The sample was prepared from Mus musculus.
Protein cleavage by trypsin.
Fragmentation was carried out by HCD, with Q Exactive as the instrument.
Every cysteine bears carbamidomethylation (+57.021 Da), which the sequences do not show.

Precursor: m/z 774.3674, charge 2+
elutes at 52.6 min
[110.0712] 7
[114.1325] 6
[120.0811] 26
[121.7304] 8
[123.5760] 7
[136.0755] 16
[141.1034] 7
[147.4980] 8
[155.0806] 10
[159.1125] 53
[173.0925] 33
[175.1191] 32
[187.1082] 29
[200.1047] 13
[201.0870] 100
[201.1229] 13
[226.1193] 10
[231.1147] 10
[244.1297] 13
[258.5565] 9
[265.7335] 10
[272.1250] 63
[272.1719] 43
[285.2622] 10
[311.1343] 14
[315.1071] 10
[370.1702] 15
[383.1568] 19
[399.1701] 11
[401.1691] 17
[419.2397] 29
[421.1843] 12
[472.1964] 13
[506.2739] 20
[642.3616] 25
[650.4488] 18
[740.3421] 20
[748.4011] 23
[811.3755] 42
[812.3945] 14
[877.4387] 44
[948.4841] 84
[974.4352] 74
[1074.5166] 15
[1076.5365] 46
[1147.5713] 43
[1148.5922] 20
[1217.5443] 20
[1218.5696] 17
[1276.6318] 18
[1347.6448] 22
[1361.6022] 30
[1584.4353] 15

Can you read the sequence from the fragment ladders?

The neutral mass is 1546.720 Da for the 2+ precursor at m/z 774.3674.

The y-ion series, read from the C-terminus, with a start of 19.018 (water plus a proton):
y1 175.1191: +156.1013 = R
y2 272.1719: +97.0528 = P
y3 419.2397: +147.0678 = F
y4 506.2739: +87.0342 = S
y6 748.4011: +242.1272 = a gap that fits E + L/I, or K + N (order open)
y7 877.4387: +129.0376 = E
y8 948.4841: +71.0454 = A
y9 1076.5365: +128.0524 = Q
y10 1147.5713: +71.0348 = A
y11 1276.6318: +129.0605 = E
From the end of the y ladder to the whole peptide (MH+): 271.10 = unidentified residues

b-ion series, N-terminus onward, starting at 1.007 (a proton):
b2 201.0870: +200.0797 = a gap that fits A + E (order open)
b3 272.1250: +71.0380 = A
b4 401.1691: +129.0441 = E
b5 472.1964: +71.0273 = A

Partial sequence: <gap 200.0797>AEAQAE<gap 242.1272>SFPR.

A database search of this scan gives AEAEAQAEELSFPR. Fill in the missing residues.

AE weighs 200.080, for the gap of 200.0797.
EL weighs 242.127, for the gap of 242.1272.
Calculated mass 1546.726 Da; observed 1546.720 Da.

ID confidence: 99%
Ions assigned: y1 (175.1191), y2 (272.1719), y3 (419.2397), y4 (506.2739), y6 (748.4011), y7 (877.4387), y8 (948.4841), y9 (1076.5365), y10 (1147.5713), y11 (1276.6318), y12 (1347.6448), b2 (201.0870), b3 (272.1250), b4 (401.1691), b5 (472.1964), b4-18 (383.1568), a2 (173.0925), a3 (244.1297), int AQ (200.1047), int LS (201.1229), immonium F (120.0811)